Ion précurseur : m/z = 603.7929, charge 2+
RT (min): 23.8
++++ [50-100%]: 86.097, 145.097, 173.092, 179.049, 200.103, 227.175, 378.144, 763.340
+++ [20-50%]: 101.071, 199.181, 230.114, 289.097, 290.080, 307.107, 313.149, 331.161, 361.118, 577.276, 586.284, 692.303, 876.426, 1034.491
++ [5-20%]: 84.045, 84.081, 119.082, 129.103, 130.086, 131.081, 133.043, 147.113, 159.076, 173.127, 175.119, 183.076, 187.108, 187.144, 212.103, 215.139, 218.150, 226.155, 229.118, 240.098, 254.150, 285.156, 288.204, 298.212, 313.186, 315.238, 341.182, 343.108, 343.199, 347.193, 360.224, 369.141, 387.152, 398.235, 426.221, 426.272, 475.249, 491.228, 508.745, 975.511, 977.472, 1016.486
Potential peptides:
#1 TAGTIADGC(cam)NVK - 99%
Mass error: +0.2 ppm
Cleavages seen: 8 of 11
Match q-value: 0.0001
Protein's organism: Giardia intestinalis
Precursor neutral mass: 1205.571 Da
Peak identities: 84.081 immonium K-NH3 | 86.097 immonium L/I | 129.103 y1-H2O+ | 130.086 y1-NH3+ | 131.081 int GT-CO | 133.043 immonium C(cam) | 145.097 a2+ | 147.113 y1+ | 159.076 int GT | 173.092 b2+ | 187.144 int TI-CO | 212.103 b3-H2O+ | 215.139 int TI | 230.114 b3+ | 313.149 b4-H2O+ | 331.161 b4+ | 343.199 y3-NH3+ | 360.224 y3+ | 508.745 y10-H2O++ | 577.276 y5+ | 692.303 y6+ | 763.340 y7+ | 876.426 y8+ | 977.472 y9+ | 1016.486 y10-H2O+ | 1034.491 y10+

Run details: The origin of the sample is Giardia lamblia ATCC 50803. Sample conditions: material: trophozoite cells; medium: TYI-S-33; strain: WB-C6; genotype: parental, metronidazole sensitive. Cleavage enzyme: trypsin. Run on Q Exactive Plus, fragmented with HCD.